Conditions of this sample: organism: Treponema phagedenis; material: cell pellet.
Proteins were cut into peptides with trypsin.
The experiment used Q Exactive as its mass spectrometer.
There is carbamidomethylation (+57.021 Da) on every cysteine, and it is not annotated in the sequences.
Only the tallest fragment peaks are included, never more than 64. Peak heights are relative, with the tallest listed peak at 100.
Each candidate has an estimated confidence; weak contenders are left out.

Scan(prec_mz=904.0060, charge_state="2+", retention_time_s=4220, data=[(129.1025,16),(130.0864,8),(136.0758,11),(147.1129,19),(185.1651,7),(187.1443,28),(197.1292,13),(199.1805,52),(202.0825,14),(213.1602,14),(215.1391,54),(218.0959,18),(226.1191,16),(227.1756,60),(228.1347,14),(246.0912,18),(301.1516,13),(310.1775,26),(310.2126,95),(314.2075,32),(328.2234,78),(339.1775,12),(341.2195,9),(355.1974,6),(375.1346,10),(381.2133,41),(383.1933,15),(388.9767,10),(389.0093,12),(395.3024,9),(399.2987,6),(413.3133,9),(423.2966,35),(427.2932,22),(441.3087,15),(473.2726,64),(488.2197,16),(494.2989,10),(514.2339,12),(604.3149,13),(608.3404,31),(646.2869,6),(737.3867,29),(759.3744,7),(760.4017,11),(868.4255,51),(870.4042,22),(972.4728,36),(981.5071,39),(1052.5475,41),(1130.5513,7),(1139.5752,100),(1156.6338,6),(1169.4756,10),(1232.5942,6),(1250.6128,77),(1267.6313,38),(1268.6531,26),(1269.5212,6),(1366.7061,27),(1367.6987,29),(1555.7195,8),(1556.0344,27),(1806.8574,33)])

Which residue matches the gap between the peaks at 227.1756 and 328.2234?
The distance between the peaks is 101.0478, which fits the residue mass of threonine (T), 101.0477.

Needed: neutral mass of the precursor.
In daltons, 1805.997, from (m/z − 1.00728) × 2.

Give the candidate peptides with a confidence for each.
{"IITLVQSALMENIAYK": "99%"}

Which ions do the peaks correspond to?
y(10) = 1139.5752; b(3)-H2O = 310.2126; b(3) = 328.2234; y(11)-NH3 = 1250.6128; b(2) = 227.1756; int(IT) = 215.1391; a(2) = 199.1805; y(7) = 868.4255; y(9) = 1052.5475; y(3) = 381.2133; y(8) = 981.5071; y(11) = 1267.6313; b(4)-H2O = 423.2966; int(TLV) = 314.2075; y(5) = 608.3404; y(12) iso1 = 1367.6987; y(6) = 737.3867; int(IT-CO) = 187.1443; y(12) = 1366.7061; y(2) = 310.1775; int(ITLV) = 427.2932; y(1) = 147.1129; y(1)-H2O = 129.1025; int(LMEN) = 488.2197; b(4) = 441.3087; int(VQ) = 228.1347; int(LV) = 213.1602; int(IT-H2O) = 197.1292; Y immonium = 136.0758; y(4) = 494.2989; int(MEN) = 375.1346; a(4) = 413.3133; int(LVQ) = 341.2195; y(1)-NH3 = 130.0864; int(LV-CO) = 185.1651

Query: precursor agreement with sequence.
We calculate m/z 904.0053, so the error is +0.7 ppm.